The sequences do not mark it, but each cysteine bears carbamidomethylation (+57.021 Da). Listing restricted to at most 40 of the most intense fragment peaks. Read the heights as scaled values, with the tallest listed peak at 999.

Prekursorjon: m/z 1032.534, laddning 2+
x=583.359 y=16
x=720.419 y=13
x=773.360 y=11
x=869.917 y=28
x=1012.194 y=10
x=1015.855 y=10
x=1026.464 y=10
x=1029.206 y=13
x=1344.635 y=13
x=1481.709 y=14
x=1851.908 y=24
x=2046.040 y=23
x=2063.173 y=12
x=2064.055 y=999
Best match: IVLWAHENTYESIFVSR
Est. probability: 0.90
Mods: none
Chemical formula: C96H142N24O27
Matched intensity: 92%
Protein match: histidine kinase (D1632_07110, A0A3M7LDX6)
Location: 371-387
Stretches of unproven order: I1-V2, W4-A5, E7-R17
Ion assignments:
precursor: 2064.06
y(14)^2: 869.92
y(15): 1851.91
b(5): 583.36
y(12): 1481.71
b(6): 720.42
y(11): 1344.64

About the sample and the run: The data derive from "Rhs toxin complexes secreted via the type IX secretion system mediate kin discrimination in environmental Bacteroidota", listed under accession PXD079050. The analysed material came from Chryseobacterium nematophagum. Protease: trypsin. Acquisition instrument: timsTOF HT.